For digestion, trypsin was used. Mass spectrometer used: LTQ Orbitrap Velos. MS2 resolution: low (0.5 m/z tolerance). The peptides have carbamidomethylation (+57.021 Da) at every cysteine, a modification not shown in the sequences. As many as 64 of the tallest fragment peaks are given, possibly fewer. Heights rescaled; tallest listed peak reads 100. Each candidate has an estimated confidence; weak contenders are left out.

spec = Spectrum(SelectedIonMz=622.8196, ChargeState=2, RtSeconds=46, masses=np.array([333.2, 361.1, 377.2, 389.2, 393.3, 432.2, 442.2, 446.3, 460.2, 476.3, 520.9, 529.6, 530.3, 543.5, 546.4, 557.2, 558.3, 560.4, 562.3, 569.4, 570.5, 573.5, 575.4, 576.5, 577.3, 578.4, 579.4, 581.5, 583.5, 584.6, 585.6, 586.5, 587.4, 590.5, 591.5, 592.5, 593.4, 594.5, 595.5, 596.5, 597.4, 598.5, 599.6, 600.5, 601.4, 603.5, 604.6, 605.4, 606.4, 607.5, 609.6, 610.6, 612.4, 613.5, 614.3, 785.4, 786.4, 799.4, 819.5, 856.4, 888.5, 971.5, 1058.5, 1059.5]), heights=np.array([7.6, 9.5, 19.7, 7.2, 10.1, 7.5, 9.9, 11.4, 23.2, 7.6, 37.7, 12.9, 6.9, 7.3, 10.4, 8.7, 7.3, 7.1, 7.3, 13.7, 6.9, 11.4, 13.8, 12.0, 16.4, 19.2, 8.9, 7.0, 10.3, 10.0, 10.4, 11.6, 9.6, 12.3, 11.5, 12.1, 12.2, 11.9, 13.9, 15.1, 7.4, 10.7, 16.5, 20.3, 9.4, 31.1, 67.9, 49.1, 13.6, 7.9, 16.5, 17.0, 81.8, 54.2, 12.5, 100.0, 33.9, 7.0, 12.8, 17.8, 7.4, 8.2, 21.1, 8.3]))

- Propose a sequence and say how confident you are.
  VSSDAPLELASR
Confidence: fairly high

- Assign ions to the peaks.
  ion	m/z
y_3+	333.2
a_4+	361.1
b_4+	389.2
y_7++	393.3
a_5+	432.2
b_5-H2O+	442.2
y_4+	446.3
b_5+	460.2
y_10-H2O++	520.9
b_6+	557.2
y_11++	573.5
y_5+	575.4
y_7+	785.4
y_7+ isotope	786.4
b_8+	799.4
y_8+	856.4
y_9+	971.5
y_10+	1058.5
y_10+ isotope	1059.5

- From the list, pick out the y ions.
  y3, y4, y5, y7, y8, y9, y10 and y11.

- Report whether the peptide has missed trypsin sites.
  Missed cleavages: none.